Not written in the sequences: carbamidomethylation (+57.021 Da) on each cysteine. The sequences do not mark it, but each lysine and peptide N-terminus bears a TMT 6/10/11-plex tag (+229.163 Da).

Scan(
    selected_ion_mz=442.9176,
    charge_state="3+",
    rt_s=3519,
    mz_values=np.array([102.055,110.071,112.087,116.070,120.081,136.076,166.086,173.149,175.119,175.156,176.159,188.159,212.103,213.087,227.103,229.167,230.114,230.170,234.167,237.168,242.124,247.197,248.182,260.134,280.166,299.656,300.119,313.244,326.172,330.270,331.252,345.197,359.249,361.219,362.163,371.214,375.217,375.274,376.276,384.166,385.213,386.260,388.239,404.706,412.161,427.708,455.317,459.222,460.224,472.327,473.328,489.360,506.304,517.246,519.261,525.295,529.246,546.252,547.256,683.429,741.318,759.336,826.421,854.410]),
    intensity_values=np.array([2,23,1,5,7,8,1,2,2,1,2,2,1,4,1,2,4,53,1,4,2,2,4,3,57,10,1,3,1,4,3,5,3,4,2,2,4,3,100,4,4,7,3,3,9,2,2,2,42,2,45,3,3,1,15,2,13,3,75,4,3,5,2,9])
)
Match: DDSPD[Dehydrated]LPK
Probability correct: 0.70
Alternative assignments: -
Observed mass: 1325.731 Da
Annotated peaks:
  376.276 y1+
  547.256 b3+
  230.170 tag ion
  473.328 y2+
  460.224 b2+
  519.261 a3+
  529.246 b3-H2O+
  854.410 b6+
  345.197 b1+
  237.168 y2++
  683.429 y4+
  741.318 b5+
  359.249 y1-NH3+
  455.317 y2-H2O+
  300.119 DSP internal

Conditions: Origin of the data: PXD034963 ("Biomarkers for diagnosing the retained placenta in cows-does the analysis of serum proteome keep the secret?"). Species: Bos taurus. Experimental condition: material: serum; time: 12-24 h after calving; mixed groups: retained placenta and physiologic puerperium samples plus pooled internal standard. Proteolysis: trypsin. Measurements were performed with Q Exactive as the instrument.